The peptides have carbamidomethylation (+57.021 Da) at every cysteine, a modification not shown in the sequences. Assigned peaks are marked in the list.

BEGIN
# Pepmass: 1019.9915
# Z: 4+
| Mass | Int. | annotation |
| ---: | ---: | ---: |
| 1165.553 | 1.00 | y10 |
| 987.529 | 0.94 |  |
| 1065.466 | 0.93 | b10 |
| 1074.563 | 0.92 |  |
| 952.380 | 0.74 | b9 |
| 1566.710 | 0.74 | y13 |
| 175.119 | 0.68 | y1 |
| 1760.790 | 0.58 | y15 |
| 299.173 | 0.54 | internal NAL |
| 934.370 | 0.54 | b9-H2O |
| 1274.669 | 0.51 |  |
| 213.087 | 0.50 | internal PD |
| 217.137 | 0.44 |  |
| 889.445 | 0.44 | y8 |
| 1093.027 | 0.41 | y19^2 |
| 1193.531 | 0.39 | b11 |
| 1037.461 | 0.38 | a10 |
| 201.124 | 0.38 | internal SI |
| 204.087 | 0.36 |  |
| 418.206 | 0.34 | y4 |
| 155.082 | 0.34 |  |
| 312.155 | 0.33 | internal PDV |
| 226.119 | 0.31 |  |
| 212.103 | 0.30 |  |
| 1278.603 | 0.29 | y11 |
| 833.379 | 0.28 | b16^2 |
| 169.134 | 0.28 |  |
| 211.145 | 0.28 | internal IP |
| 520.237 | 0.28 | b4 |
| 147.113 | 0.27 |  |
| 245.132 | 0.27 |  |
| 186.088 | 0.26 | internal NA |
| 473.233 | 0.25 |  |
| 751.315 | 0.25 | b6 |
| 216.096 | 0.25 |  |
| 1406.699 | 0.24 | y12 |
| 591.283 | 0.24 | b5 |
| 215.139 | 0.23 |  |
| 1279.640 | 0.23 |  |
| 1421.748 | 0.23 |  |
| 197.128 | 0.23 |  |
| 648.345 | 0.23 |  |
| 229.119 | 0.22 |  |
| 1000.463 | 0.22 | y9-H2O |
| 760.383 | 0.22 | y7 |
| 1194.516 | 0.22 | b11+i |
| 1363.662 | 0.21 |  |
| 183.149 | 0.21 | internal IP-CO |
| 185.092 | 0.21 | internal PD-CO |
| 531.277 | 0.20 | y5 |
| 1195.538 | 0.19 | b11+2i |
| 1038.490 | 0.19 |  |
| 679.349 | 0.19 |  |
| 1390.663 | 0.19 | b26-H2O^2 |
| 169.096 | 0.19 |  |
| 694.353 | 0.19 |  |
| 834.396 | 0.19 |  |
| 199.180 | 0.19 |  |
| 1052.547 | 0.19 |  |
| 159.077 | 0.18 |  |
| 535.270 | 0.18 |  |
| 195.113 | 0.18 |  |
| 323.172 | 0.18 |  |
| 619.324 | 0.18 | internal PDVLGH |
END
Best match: RTMMACGGSIQTSVNALIPDVLGHCQLFEETQIGGER at M+1 (0.99)
Modifications: only the fixed ones | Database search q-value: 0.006 | Stretches of unproven order: R1-M4, G7-S9, T12-A16, P19-L22, G23-H24, F28-E29, T31-Q32, G34-E36

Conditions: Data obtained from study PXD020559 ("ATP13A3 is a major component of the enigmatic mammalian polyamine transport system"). Source species: Cricetulus griseus. The study asks why mutant Chinese hamster ovary cells (CHO-MG) take up less polyamine and resist the polyamine synthesis inhibitor MGBG. Label-free membrane proteomics compared four biological replicates each of wild-type CHO and CHO-MG cells, alongside genome sequencing and knockdown or complementation of ATP13A3. Conditions of this sample: strain: CHO cells; material: cells; extract: membrane fraction. The proteins had been digested by trypsin. Acquired on Q Exactive HF. These are deconvoluted peaks, so an ion of higher charge, the precursor included, can appear at its 1+ m/z.